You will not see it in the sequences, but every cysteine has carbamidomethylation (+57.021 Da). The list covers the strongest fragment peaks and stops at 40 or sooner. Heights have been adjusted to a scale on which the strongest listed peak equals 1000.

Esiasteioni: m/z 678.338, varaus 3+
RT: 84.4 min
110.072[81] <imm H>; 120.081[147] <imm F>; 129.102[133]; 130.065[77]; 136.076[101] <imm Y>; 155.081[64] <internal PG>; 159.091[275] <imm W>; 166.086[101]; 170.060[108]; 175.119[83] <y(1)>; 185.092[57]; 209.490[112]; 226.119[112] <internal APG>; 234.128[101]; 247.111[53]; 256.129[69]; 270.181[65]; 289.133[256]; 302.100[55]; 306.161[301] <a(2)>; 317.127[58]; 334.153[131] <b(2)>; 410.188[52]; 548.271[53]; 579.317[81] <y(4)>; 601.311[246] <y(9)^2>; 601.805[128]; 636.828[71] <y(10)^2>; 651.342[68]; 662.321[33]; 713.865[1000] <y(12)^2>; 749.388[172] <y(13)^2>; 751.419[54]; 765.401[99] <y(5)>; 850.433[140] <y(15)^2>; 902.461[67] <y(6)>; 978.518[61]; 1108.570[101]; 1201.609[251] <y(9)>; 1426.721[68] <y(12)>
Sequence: WFTTAPGAPTTHWYQIR 99%
Calculated mass: 2031.9955 Da
Backbone bonds with an ion: 9 of 16
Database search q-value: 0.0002
Neutral mass: 2031.992 Da

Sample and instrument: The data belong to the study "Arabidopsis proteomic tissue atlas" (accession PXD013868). Source species: Arabidopsis thaliana. Recorded for this sample: strain: Columbia-0; genotype: wild type. enzyme=trypsin. The mass spectrometer used was Q Exactive HF, with HCD as the fragmentation method.